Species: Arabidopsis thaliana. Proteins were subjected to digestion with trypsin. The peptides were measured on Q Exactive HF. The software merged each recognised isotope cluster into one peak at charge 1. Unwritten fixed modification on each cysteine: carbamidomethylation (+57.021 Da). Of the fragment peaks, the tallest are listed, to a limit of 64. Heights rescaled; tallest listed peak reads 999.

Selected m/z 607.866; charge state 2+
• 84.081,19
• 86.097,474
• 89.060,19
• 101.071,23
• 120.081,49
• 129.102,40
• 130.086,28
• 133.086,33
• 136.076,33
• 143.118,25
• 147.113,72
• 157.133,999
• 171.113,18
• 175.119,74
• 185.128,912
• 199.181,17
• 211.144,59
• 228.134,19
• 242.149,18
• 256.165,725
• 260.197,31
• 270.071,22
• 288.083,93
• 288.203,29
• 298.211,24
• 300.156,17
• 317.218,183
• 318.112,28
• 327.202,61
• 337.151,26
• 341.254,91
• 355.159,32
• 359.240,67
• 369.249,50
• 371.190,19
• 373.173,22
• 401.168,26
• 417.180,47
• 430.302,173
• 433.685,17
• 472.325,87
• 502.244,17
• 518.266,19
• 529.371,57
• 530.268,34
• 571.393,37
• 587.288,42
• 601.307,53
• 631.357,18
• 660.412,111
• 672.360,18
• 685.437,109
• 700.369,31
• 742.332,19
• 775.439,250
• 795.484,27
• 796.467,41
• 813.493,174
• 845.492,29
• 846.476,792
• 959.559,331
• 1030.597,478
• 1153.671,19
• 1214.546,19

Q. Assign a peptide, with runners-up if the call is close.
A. ALAIAN[+0.9840]MVLGLK
Estimated probability: 99%

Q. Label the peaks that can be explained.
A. 157.133 (a2), 185.128 (b2), 846.476 (y8), 256.165 (b3), 1030.597 (y10), 86.097 (immonium L/I), 959.559 (y9), 775.439 (y7), 317.218 (y3), 430.302 (y4), 660.412 (y6), 341.254 (a4), 147.113 (y1), 529.371 (y5), 369.249 (b4), 417.180 (int(AN[+0.9840]MV)), 129.102 (y1-H2O), 260.197 (y2), 318.112 (int(AN[+0.9840]M)), 130.086 (y1-NH3), 143.118 (int(LG-CO)), 298.211 (int(LAI)), 84.081 (immonium K-NH3), 371.190 (int(AIAN[+0.9840])), 171.113 (int(LG)), 300.156 (int(IAN[+0.9840]))

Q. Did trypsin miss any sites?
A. None were missed.